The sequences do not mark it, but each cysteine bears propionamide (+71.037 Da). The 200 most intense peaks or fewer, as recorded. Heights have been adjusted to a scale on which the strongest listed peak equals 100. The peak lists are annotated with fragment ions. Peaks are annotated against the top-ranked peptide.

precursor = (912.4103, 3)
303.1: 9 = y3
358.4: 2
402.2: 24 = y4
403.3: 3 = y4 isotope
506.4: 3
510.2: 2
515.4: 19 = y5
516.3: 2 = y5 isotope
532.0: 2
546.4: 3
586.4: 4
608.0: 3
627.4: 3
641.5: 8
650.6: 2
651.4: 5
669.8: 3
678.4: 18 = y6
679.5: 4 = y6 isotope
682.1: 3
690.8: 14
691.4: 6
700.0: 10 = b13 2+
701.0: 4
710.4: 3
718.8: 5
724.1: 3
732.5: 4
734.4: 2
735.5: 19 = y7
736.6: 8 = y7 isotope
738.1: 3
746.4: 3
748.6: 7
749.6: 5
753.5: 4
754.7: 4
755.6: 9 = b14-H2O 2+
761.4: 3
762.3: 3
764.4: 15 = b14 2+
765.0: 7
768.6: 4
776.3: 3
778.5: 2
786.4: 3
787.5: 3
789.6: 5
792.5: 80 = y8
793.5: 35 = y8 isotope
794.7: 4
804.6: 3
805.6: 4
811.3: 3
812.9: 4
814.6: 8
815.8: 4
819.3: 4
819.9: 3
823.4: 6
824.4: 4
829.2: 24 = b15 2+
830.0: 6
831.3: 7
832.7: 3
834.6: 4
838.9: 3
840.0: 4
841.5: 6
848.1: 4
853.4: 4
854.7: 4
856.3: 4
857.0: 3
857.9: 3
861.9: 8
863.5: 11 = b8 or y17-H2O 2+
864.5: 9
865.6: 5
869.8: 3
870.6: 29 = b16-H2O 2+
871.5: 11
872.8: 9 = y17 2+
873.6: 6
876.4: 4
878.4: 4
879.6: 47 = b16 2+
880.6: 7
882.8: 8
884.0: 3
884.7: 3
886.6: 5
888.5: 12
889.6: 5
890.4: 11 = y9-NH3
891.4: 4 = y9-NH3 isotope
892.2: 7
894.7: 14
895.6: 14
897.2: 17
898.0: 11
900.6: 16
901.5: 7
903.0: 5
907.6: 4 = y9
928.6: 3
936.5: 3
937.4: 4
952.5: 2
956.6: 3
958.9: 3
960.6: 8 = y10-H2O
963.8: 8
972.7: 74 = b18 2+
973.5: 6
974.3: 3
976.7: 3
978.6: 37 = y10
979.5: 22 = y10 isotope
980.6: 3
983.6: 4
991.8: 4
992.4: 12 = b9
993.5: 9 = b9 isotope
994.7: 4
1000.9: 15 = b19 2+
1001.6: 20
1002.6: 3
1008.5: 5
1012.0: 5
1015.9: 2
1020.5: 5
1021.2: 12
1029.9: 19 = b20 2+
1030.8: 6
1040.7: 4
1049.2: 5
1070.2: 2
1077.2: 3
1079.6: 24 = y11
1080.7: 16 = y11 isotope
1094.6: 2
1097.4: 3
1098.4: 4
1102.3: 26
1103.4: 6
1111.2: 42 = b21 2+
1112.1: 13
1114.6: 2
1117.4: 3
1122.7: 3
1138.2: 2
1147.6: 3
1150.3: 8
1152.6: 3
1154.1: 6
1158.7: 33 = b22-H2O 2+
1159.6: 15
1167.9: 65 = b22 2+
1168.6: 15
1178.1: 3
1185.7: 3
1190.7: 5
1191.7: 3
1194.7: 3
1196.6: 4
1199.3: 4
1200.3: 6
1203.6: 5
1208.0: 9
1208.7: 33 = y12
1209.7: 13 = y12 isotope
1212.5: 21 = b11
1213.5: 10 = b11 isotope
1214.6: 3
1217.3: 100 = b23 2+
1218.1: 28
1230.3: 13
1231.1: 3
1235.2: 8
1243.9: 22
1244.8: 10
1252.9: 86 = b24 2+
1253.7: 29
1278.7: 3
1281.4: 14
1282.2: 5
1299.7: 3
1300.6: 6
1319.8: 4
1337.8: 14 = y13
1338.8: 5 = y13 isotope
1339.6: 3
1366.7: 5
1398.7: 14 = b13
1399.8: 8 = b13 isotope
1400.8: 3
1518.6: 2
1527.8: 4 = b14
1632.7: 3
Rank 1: NYGGAREDEGYSVEETADGGYIVAGR (0.99)
Modifications: none; Theoretical neutral mass: 2734.2107 Da; Backbone bonds with an ion: 14 of 25; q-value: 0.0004; Order taken from the database: N1-E9, G10-Y11, S12-V13, G25-R26

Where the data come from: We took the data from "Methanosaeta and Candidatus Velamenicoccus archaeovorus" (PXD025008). Recorded for this sample: run type: fraction series; organism: Methanosaeta and Candidatus Velamenicoccus archaeovorus (enrichment culture); material: cells; medium: methanogenic medium with limonene as carbon source; fraction: gel slice 01. Digest: trypsin. Fragment spectra were generated by CID and measured on LTQ Orbitrap Velos. The fragment scans are low resolution (about ±0.5 m/z).